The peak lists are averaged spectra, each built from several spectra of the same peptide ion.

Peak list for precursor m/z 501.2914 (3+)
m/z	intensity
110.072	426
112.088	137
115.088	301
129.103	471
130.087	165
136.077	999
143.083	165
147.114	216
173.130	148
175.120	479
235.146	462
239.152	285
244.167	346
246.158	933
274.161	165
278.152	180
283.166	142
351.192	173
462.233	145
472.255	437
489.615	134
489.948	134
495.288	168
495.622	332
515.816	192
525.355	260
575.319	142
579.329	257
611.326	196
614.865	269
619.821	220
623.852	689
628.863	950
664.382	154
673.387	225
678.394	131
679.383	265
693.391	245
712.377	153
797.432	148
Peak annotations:
m/z 175.12: y1+
m/z 246.16: y2+
m/z 472.26: y4+
m/z 623.85: y11++
m/z 525.36: b5+
m/z 515.82: b9++
m/z 628.86: b11++
m/z 664.38: b12++
m/z 611.33: y5-NH3+
m/z 797.43: y7-NH3+
m/z 693.39: y12-NH3++
m/z 239.15: b2-NH3+
m/z 495.29: parent-H2O+++
m/z 495.62: parent-NH3+++
m/z 112.09: imm R-NH3
m/z 136.08: imm Y
Candidate peptides:
1. VRGVLYSVRPEAR (90%)
Modified residues: none | Molecular formula: C66H112N22O18 | Calculated monoisotopic mass: 1500.8525 Da | Intensity explained: 55% | Bonds covered: 5 of 12 | Protein: Transcription termination/antitermination protein NusA (nusA, P0AFF6) | Position in protein: 179-191 | Organism: Escherichia coli

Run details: Sample organism: Escherichia coli. Peptide fragmentation: HCD.